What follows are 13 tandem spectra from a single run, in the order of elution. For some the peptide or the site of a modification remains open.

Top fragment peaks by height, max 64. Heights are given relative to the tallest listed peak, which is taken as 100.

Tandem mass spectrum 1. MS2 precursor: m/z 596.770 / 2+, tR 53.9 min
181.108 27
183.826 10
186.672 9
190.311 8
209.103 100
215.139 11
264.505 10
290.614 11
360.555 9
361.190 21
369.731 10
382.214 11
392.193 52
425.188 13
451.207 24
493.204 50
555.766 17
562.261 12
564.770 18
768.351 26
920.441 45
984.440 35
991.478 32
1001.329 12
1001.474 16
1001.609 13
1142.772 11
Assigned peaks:
ion	m/z
y3	425.19
y8	984.44
b2	209.10
b7	768.35
y3-CH4SO	361.19
y8-CH4SO	920.44
y9-CH4SO	991.48
a2	181.11
precursor-CH4SO++	564.77
Call: HATETLDM[Oxidation]MK - unlikely; HATETLDMM[Oxidation]K - unlikely
The doubt is over which residue is modified.

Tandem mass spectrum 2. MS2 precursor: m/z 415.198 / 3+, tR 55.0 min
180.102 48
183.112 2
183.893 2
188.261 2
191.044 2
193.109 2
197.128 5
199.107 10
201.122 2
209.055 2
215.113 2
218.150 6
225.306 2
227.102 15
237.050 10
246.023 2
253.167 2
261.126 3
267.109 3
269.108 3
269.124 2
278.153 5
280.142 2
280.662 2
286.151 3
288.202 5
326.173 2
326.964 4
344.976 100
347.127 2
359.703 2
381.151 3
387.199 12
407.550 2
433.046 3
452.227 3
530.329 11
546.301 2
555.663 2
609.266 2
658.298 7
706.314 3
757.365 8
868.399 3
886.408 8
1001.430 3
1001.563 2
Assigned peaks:
ion	m/z
y2	278.15
y5	658.30
y6	757.37
y7	886.41
b2	261.13
y7-H2O	868.40
b2-CH4SO	197.13
Call: LM[Oxidation]PEVNEHMK - probable
Molecular formula: C52H86N14O17S2
Backbone bonds with an ion: 5 of 9
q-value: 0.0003

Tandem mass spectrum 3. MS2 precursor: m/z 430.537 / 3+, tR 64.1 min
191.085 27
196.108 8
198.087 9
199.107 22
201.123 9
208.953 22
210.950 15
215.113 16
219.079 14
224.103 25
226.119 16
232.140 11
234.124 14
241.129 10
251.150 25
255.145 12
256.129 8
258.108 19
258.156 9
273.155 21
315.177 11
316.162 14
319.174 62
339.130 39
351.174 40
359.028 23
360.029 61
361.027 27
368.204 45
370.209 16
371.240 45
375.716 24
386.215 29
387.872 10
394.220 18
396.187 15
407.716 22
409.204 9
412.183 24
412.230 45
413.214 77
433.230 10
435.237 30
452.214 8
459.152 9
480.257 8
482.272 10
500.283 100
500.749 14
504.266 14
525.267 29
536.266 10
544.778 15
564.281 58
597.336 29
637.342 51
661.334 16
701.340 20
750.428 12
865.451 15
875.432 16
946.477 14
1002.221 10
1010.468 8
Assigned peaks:
ion	m/z
y3	435.24
y4	564.28
y5	701.34
y5++	351.17
y6++	407.72
y8++	500.75
y9++	536.27
b2	219.08
y2-CH4SO	258.16
y3-CH4SO	371.24
y4-CH4SO	500.28
y5-CH4SO	637.34
y5-CH4SO++	319.17
y6-CH4SO	750.43
y6-CH4SO++	375.72
y7-CH4SO	865.45
y9-CH4SO++	504.27
b3-CH4SO	226.12
b5-CH4SO	412.18
b6-CH4SO	525.27
a2	191.09
precursor-CH4SO+++	409.20
Call: M[Oxidation]AAADLHELM[Oxidation]R - confident
Molecular formula: C52H88N16O18S2
Backbone bonds with an ion: 6 of 10
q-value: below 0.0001

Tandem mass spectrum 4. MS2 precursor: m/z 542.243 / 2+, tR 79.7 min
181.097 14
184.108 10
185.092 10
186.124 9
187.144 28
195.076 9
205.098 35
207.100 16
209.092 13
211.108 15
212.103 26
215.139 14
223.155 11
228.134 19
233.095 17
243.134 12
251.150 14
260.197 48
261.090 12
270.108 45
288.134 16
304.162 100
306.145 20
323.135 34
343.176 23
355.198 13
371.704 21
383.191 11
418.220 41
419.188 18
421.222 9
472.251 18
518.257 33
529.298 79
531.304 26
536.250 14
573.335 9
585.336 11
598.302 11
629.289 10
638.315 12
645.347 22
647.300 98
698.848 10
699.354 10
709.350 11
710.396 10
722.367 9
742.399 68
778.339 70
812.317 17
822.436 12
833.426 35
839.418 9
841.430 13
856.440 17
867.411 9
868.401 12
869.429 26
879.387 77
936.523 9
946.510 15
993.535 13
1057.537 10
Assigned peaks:
ion	m/z
y2	304.16
y3	419.19
y4	518.26
y5	647.30
y6	778.34
y7	879.39
b2	205.10
b3	306.15
y5-H2O	629.29
b3-H2O	288.13
Call: GFTMEVDER - confident
Molecular formula: C45H70N12O17S
Backbone bonds with an ion: 6 of 8
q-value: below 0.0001
Probable co-eluting peptide: EPNPNLGWR (2+, m/z 541.77): y3 418.22, y4 531.30, y5 645.35, y6 742.40, y7 856.44

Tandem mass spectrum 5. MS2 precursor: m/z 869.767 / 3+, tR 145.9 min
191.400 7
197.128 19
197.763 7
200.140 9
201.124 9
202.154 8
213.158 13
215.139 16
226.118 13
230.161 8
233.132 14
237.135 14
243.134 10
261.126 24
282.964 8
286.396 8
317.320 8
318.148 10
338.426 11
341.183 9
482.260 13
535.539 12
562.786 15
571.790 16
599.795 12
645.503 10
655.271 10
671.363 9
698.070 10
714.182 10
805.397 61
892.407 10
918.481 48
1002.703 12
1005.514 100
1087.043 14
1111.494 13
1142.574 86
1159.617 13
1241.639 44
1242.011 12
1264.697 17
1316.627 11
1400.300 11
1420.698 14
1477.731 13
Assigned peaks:
ion	m/z
y7	805.40
y8	918.48
y9	1005.51
y10	1142.57
y10++	571.79
y11	1241.64
b2	243.13
b8	892.41
y10-H2O++	562.79
b4-H2O	482.26
a2	215.14
int(SI)	201.12
int(IV)	213.16
int(VH)	237.14
Call: ELKETM[Oxidation]GSVDFIVHSIGMSQNIR - probable
Molecular formula: C111H183N31O37S2
Backbone bonds with an ion: 7 of 22
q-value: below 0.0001

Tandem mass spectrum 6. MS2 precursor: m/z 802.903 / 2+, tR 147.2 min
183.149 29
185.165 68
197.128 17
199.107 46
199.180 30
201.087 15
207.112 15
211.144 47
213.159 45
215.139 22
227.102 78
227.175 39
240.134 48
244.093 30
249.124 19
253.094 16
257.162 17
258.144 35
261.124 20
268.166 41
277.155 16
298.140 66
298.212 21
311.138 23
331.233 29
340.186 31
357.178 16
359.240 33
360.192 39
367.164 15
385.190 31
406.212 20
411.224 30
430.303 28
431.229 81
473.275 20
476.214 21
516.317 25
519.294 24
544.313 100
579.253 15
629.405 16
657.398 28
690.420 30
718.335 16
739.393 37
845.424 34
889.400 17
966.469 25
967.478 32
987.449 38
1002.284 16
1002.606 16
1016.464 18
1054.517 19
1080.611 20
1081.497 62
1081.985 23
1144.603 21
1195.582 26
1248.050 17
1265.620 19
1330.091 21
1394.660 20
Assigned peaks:
ion	m/z
y3	406.21
y4	519.29
y8	966.47
y9	1081.50
y11	1265.62
y12	1394.66
b2	211.14
b3	340.19
b4	411.22
y2-H2O	257.16
y2-NH3	258.14
a2	183.15
Call: LPEALDGFNELMQK - confident
Molecular formula: C71H113N17O23S
Backbone bonds with an ion: 7 of 13
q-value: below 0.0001

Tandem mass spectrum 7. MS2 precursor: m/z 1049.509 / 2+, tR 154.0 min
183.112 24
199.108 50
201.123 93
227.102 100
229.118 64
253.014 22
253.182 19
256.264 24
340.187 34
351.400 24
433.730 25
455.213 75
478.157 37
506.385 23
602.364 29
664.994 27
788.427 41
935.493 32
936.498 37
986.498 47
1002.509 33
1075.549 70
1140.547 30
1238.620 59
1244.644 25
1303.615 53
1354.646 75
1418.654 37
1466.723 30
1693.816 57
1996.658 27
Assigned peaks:
ion	m/z
y5	602.36
y7	788.43
y8	935.49
b2	229.12
y10-CH4SO	1075.55
y11-CH4SO	1238.62
y13-CH4SO	1466.72
b12-CH4SO	1303.62
a2	201.12
y8 isotope	936.50
Call: EVLPELDYGM[Oxidation]FGENLVTR - possible

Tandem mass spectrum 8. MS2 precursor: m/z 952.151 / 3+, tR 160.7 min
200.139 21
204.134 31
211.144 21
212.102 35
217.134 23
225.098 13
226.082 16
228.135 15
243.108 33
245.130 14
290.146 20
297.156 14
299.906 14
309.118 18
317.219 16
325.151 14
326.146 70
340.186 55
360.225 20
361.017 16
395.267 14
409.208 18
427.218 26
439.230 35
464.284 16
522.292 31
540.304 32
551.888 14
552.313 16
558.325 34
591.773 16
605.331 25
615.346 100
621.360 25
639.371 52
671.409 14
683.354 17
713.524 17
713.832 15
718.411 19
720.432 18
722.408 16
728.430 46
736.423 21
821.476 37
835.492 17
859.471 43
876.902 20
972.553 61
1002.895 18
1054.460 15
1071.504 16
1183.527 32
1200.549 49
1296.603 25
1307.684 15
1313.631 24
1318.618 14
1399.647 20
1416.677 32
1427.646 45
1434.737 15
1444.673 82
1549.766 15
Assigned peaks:
ion	m/z
y2	204.13
y4	360.23
y6	558.33
y7	615.35
y8	728.43
y9	859.47
y10	972.55
b2	243.11
b9	1071.50
b10	1200.55
b11	1313.63
b12	1444.67
b2-H2O	225.10
b2-NH3	226.08
b3-NH3	325.15
b10-NH3	1183.53
b10-H2O++	591.77
b11-NH3	1296.60
b12-NH3	1427.65
b12-H2O++	713.83
b15-NH3++	876.90
a12	1416.68
int(NI-CO)	200.14
int(PN)	212.10
int(NI)	228.14
int(IM)	245.13
int(PNN)	326.15
int(PNNI)	439.23
int(PNNII)	552.31
int(PNNIIM)	683.35
Call: QNVSEELRDEIMPNNIIMIGPTGVGK - probable
Molecular formula: C121H204N34O41S2
Backbone bonds with an ion: 12 of 25
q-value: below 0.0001

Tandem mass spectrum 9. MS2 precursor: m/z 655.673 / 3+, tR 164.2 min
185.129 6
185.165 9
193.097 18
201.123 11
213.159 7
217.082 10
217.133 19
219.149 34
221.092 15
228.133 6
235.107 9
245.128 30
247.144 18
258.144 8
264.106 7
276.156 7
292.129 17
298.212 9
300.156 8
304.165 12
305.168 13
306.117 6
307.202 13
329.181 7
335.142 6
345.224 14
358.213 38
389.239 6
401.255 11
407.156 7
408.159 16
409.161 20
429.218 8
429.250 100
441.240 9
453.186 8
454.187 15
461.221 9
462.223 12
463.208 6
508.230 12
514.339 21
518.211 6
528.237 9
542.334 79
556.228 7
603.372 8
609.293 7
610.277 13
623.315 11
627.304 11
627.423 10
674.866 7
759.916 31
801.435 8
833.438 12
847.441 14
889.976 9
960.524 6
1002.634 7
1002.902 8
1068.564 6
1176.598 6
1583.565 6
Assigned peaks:
ion	m/z
y3	345.22
y5	623.32
y11++	674.87
y13++	759.92
y14++	833.44
y15++	889.98
b3	300.16
y14-CH4SO++	801.44
Call: ADLM[Oxidation]GIIREDLVYDLGR - probable
Molecular formula: C85H141N23O28S
Backbone bonds with an ion: 6 of 16
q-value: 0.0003

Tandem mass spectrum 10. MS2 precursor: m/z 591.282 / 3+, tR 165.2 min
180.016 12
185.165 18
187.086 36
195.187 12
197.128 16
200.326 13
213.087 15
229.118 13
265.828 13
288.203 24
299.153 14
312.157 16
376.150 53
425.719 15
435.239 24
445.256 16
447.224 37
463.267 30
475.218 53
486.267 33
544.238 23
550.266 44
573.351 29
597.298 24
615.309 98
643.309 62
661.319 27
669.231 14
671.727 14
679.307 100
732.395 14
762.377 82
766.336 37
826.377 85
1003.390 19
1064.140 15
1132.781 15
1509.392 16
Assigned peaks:
ion	m/z
y2	288.20
y3	435.24
y4	550.27
y5	679.31
y6	826.38
b2	197.13
b3	312.16
b4	475.22
b6	661.32
y4-CH4SO	486.27
y5-CH4SO	615.31
y6-CH4SO	762.38
b6-H2O	643.31
a4	447.22
int(PDY)	376.15
Call: VPDYVSVWFEDM[Oxidation]IR - confident
Molecular formula: C82H118N18O24S
Backbone bonds with an ion: 9 of 13
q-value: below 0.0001

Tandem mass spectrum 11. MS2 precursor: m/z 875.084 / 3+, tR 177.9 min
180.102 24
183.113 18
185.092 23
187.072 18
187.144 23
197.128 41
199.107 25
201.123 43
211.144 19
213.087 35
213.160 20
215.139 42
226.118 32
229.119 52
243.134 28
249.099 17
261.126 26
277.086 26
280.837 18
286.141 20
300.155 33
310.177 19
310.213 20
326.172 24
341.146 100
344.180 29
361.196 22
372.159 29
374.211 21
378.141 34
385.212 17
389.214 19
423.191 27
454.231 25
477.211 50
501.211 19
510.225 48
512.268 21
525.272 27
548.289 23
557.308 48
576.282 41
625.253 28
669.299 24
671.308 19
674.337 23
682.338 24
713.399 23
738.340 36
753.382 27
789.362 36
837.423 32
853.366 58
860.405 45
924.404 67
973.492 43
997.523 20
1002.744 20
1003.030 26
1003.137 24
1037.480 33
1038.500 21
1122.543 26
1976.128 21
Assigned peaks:
ion	m/z
y3	423.19
y4	510.23
y5	625.25
y6	738.34
y7	853.37
y8	924.40
y9	1037.48
b2	229.12
b3	326.17
b5	454.23
b7	682.34
b8	753.38
y6-CH4SO	674.34
y7-CH4SO	789.36
y8-CH4SO	860.41
y9-CH4SO	973.49
a2	201.12
int(PAG)	226.12
int(GDI)	286.14
int(DIA)	300.16
int(DPAG)	341.15
int(TIE)	344.18
int(LM[Oxidation]L)	374.21
int(PAGDIA)	525.27
Call: IDPAGDIATIETELM[Oxidation]LADLDSM[Oxidation]EK - confident
Molecular formula: C110H183N25O44S2
Backbone bonds with an ion: 12 of 23
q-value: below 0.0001

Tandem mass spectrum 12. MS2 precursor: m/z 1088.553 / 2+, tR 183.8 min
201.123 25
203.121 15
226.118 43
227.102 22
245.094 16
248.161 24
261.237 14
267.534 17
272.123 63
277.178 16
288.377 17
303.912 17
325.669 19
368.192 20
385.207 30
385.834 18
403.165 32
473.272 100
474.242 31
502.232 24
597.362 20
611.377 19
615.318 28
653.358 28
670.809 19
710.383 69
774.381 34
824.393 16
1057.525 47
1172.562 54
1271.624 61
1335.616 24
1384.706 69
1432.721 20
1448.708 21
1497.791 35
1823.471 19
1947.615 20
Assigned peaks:
ion	m/z
y2	248.16
y4	473.27
y7	774.38
y12	1335.62
y13	1448.71
b4	403.17
b5	502.23
b6	615.32
y6-CH4SO	653.36
y7-CH4SO	710.38
y10-CH4SO	1057.53
y11-CH4SO	1172.56
y12-CH4SO	1271.62
y14-CH4SO	1497.79
b13-H2O	1384.71
a2	203.12
a5	474.24
int(VDG)	272.12
int(DGVL)	385.21
Call: MVDGVLLLVDAFEGPM[Oxidation]PQTK - probable
Molecular formula: C97H158N22O30S2
Backbone bonds with an ion: 8 of 19
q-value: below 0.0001

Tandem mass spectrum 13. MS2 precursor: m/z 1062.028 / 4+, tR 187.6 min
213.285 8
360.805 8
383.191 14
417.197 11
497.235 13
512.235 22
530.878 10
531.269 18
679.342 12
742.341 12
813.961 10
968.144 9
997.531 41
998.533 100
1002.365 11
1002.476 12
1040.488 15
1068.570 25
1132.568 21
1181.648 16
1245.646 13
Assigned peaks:
ion	m/z
y9++	531.27
y10	1132.57
y11	1245.65
b4	417.20
y9-CH4SO	997.53
y10-CH4SO	1068.57
y11-CH4SO	1181.65
Call: TTDVTGSVTLPEGVEMVMPGDNLSIDVELIAPIAM[Oxidation]EESLR - possible

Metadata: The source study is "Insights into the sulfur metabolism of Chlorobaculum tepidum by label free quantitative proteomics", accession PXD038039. The sample is from Chlorobaculum tepidum TLS. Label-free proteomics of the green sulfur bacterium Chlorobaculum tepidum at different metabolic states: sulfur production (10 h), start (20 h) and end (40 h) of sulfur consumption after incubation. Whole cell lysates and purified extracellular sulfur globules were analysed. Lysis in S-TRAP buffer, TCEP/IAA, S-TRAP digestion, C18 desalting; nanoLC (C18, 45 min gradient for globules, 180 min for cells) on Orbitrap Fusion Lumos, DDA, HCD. The sample: material: whole cell lysate; time: 20 hours post incubation. Digestion: trypsin. The experiment used HCD for fragmentation.